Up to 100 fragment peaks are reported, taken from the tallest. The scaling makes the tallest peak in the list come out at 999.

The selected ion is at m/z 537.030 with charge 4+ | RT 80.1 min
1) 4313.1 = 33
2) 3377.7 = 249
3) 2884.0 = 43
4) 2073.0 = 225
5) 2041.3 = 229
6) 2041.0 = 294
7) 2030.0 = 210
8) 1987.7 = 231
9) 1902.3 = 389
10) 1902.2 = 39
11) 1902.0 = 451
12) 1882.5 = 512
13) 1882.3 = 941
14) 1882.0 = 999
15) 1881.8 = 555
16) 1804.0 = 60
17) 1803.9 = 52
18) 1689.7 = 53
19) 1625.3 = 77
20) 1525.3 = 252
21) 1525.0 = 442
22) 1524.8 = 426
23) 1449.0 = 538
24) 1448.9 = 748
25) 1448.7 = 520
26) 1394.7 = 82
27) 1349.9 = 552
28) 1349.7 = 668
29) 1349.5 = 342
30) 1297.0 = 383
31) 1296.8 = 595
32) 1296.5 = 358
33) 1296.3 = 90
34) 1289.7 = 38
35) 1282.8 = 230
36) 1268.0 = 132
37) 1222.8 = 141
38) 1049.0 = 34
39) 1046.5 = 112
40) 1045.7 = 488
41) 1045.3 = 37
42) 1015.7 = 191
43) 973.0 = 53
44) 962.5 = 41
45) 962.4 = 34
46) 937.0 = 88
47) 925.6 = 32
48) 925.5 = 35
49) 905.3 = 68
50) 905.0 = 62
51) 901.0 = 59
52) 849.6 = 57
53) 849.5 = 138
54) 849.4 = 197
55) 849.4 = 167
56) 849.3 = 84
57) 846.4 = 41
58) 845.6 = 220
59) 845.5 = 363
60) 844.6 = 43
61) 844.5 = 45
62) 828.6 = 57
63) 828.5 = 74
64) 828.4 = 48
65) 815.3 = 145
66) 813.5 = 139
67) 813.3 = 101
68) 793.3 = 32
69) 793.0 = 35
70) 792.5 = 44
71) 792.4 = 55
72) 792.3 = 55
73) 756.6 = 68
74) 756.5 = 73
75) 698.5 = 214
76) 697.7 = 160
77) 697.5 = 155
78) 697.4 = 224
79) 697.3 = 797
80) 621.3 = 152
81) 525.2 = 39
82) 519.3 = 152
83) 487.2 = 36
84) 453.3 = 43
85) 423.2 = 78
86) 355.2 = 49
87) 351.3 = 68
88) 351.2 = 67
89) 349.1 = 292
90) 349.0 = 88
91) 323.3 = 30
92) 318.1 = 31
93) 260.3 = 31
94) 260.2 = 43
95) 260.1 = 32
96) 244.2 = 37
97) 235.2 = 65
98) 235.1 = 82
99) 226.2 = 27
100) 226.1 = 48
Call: DKFDDIDIHIHVPEGAVPK (confidence 99%)
Mods: none; Monoisotopic mass: 2144.0902 Da; Share of listed intensity explained: 26%; Backbone bonds with an ion: 7 of 18; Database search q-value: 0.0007; Protein match: Lon protease (lon, Q6MTF4); Measured neutral mass: 2144.091 Da; Stretches of unproven order: K2-D5, I6-D7, I10-H11, P13-K19
Fragment annotation: 349.1 = y(7)(2+) | 453.3 = y(5)-H2O | 621.3 = b(5) | 697.3 = y(7) | 849.4 = b(7) | 962.5 = b(8) | 1015.7 = y(18)(2+) | 1046.5 = y(10) | 1296.8 = y(12) | 1349.7 = b(11) | 1448.9 = b(12) | 1525.0 = y(14) | 1902.0 = y(17) or b(17) | 2030.0 = y(18)

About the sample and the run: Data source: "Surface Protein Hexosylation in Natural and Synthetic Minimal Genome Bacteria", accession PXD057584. Species listed for the study: Mycoplasmoides genitalium G37 and Mycoplasma mycoides subsp. capri str. GM12. The sample: strain: JCVI-Syn3A; material: membrane-enriched cell fraction; genotype: synthetic minimal genome; medium: SP4 medium with 3 mg/mL maltose; time: stationary phase; extract: trypsin/Lys-C digest, C18 cleanup. Protein cleavage by trypsin. Acquisition was done on LTQ Orbitrap Velos Pro. Expect fragment mass errors of up to 0.5 m/z.